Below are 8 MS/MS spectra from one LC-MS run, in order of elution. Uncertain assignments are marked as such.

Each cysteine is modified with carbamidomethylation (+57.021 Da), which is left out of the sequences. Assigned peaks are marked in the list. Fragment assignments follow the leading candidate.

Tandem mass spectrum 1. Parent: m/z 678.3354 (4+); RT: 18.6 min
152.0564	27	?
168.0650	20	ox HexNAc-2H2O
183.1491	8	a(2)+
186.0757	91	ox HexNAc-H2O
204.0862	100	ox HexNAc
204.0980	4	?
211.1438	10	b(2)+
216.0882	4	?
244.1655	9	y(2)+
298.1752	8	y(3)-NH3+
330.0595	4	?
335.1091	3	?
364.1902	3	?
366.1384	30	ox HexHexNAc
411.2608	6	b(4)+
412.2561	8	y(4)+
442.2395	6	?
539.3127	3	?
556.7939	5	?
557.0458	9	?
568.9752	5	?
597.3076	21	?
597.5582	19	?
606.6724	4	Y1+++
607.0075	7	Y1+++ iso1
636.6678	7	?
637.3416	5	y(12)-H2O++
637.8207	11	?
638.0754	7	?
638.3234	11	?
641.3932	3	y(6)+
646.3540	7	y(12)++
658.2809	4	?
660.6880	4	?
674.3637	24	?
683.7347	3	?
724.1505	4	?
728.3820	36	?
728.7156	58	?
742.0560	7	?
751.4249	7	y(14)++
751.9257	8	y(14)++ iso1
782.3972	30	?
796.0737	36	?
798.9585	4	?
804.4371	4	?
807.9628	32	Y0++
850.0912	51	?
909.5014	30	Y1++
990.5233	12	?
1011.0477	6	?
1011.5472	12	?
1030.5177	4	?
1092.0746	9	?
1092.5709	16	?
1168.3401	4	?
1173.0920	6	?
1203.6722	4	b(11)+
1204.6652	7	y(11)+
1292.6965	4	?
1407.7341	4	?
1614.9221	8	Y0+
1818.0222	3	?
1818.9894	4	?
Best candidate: IPLSPEVTHTKPAPK, carrying O-linked sugar of composition HexNAc3Hex3 (+1095.397 Da) at an undetermined site [90%]

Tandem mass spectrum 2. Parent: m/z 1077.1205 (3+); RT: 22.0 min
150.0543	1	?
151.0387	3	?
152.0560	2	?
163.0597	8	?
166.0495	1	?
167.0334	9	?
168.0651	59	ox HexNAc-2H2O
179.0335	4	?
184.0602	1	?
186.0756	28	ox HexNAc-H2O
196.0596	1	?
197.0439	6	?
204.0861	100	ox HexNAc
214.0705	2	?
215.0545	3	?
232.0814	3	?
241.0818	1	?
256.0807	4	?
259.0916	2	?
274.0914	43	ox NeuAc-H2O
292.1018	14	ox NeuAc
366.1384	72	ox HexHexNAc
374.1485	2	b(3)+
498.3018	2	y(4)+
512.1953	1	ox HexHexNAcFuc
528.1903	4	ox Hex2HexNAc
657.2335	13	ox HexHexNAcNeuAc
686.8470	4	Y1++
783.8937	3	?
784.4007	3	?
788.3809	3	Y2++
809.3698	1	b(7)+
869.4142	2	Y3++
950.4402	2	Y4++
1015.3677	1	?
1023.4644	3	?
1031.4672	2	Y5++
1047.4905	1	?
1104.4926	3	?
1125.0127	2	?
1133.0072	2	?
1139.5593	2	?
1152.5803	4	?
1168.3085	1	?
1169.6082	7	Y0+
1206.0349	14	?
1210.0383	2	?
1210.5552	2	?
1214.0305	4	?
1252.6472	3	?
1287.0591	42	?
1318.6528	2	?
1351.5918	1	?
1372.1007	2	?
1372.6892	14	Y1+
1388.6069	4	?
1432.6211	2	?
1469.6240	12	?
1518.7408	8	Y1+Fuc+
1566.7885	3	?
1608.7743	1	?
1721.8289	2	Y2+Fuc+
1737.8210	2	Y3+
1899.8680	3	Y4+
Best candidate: NMQIAN(HexNAc4Hex5Fuc1NeuAc1)HTLK [90%]

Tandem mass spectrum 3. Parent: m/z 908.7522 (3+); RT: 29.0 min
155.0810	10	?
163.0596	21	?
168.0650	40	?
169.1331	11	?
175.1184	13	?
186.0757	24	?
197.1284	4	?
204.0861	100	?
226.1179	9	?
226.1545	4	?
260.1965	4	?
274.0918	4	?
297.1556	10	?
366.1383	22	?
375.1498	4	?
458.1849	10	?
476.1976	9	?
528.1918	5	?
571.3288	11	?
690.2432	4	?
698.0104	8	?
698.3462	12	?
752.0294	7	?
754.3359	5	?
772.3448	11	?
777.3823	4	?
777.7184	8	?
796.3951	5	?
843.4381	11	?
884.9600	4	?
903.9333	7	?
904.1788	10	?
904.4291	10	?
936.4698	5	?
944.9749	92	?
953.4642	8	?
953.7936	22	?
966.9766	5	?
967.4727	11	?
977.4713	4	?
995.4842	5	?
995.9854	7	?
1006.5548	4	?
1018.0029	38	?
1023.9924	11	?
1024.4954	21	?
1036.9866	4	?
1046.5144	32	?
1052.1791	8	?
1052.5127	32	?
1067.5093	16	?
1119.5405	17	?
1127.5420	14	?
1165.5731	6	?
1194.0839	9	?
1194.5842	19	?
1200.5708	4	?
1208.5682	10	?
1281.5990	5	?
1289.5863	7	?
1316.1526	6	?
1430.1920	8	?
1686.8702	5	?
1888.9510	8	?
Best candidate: unidentified

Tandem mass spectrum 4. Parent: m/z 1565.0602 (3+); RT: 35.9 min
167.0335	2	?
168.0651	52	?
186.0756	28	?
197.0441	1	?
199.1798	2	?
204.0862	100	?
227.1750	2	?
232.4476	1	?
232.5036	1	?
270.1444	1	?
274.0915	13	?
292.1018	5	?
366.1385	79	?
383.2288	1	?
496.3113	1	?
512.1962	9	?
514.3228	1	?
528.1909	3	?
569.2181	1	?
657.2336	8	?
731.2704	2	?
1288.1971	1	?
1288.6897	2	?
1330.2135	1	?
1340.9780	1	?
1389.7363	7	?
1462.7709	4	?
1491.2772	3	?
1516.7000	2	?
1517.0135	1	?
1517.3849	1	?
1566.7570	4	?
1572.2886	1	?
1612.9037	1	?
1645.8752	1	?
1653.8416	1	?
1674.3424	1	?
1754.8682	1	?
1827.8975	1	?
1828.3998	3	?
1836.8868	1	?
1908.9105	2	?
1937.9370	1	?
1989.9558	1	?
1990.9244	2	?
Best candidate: none found

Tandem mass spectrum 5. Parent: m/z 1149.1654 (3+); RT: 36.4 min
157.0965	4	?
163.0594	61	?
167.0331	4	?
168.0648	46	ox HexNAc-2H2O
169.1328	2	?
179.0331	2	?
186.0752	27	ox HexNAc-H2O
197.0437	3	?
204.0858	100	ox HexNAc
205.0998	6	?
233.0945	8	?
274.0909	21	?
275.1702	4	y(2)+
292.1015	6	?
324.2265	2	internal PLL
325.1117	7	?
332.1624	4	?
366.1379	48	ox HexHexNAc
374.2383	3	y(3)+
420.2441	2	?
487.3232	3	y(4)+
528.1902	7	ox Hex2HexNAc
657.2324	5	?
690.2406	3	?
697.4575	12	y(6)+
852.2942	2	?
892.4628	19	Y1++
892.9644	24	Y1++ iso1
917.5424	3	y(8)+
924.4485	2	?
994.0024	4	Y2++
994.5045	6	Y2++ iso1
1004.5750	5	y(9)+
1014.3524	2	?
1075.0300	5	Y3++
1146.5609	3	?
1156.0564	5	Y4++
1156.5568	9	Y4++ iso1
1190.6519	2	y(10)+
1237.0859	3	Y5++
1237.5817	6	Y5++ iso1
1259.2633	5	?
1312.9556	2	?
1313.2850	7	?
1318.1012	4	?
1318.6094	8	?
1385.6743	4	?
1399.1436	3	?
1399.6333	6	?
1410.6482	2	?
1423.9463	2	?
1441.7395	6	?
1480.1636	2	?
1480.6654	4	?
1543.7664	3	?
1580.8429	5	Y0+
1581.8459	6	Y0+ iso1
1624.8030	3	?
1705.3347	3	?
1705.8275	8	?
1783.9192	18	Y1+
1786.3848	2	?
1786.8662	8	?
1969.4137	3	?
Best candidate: IYNWSGYPLLVQK plus an N-glycan near 1865 Da; its composition is open [90%]

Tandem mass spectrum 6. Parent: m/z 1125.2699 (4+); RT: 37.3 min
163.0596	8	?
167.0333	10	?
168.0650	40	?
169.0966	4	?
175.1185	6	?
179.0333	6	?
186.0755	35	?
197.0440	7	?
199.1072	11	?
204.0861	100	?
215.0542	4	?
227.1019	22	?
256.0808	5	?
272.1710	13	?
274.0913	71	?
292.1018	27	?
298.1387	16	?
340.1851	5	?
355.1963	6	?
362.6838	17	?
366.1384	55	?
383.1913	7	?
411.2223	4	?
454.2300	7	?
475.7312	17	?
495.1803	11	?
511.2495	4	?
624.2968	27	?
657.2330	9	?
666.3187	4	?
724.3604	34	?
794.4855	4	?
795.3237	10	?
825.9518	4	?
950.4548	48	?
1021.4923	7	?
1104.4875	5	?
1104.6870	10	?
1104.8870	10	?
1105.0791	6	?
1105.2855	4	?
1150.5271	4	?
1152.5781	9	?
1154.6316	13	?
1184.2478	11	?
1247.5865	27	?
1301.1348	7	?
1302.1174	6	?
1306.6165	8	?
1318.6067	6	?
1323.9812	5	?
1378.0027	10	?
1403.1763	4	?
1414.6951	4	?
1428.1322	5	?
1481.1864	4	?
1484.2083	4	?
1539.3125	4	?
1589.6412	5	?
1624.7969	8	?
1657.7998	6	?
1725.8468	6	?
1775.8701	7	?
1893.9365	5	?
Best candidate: not identified

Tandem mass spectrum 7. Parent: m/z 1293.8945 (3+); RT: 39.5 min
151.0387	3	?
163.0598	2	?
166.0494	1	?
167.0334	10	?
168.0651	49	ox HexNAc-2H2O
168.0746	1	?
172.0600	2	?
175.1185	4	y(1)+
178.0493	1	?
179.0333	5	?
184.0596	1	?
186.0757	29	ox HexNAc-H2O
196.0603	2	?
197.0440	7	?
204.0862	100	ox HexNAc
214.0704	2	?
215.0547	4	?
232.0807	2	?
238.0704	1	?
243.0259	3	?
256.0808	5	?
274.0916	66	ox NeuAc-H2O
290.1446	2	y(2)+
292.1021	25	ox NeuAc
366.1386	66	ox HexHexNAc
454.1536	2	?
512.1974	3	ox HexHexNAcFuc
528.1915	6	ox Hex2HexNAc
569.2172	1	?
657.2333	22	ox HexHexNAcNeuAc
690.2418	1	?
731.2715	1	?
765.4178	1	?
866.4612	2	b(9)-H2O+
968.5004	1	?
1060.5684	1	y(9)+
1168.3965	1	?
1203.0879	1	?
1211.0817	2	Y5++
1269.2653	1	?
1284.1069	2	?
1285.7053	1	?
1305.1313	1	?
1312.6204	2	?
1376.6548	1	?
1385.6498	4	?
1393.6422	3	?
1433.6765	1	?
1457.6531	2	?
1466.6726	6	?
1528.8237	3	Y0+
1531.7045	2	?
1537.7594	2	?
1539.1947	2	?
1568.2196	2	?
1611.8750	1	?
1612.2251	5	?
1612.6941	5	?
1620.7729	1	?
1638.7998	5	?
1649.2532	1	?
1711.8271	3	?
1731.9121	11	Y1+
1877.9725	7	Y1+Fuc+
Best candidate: LGALN(HexNAc4Hex5Fuc1NeuAc2)SSLQLLEDR [90%]

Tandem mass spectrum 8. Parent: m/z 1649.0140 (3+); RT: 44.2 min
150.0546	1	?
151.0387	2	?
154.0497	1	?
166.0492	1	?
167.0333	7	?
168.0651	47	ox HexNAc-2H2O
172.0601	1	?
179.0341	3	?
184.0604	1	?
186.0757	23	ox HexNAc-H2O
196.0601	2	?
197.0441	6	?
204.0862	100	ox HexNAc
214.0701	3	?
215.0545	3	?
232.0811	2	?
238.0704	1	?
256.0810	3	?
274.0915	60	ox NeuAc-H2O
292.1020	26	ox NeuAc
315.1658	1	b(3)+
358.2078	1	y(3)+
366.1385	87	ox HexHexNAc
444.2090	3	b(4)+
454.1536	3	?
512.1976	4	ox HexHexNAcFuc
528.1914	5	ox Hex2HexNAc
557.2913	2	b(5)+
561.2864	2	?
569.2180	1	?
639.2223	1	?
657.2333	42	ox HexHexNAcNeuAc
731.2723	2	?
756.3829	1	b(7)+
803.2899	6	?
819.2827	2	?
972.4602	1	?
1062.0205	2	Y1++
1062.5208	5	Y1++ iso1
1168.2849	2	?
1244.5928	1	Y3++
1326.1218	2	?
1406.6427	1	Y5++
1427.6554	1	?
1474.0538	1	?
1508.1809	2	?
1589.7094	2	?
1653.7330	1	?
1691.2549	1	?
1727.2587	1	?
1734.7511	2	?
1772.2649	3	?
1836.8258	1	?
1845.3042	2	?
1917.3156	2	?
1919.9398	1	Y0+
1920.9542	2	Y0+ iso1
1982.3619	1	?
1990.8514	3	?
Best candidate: SVQEIQATFFYFTPNK, glycosylated (about 3024 Da of glycan, composition uncertain), taking the precursor as the M+1 isotope peak [90%]

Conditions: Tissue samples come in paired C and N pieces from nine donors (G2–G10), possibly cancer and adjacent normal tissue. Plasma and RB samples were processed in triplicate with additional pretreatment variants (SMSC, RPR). Cleavage enzyme: trypsin. Fragmentation | HCD.